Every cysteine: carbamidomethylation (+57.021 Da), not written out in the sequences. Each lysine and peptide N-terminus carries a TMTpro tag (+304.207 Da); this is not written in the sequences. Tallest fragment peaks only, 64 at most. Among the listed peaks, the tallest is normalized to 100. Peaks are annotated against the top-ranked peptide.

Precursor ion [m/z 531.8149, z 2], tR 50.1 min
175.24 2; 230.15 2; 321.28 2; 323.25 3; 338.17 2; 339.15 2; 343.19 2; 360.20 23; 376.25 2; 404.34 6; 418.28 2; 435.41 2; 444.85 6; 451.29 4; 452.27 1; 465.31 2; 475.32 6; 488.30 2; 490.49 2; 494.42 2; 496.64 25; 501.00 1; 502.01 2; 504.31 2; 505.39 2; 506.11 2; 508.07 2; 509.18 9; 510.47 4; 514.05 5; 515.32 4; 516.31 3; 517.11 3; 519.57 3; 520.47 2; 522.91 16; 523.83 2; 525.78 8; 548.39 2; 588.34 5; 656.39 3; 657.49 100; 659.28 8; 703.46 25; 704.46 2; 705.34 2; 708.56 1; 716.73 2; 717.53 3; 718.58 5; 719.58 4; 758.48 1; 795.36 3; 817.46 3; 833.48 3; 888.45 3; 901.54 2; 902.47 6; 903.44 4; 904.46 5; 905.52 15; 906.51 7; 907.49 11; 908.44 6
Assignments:
| m/z | ion |
|---|---|
| 360.20 | y3 +NAR |
| 659.28 | y6 +AID |
| 404.34 | b1 +V |
| 703.46 | b4 +AID |
| 817.46 | b5 +N |
| 888.45 | b6 +A |
| 343.19 | y3-NH3 |
| 376.25 | a1 |
| 522.91 | precursor-H2O++ |
| 704.46 | b4 M+1 |
Candidates, best first:
* VAIDNAR (80%)
* VALDNAR (15%)
I/L variants: identical fragment masses.

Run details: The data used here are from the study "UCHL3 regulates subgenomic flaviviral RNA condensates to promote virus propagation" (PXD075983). The sample was prepared from Homo sapiens. Sample conditions: strain: HEK293; material: streptavidin pulldown of cell lysate; extract: biotinylated proteins (BASU proximity labelling, streptavidin enrichment); mixed conditions: ZIKV sfRNA-BoxB or control RNA motif, Zika virus or mock infection. Cleaved with trypsin. Spectra were recorded on Q Exactive HF using CID fragmentation. Fragment tolerance: 0.5 m/z.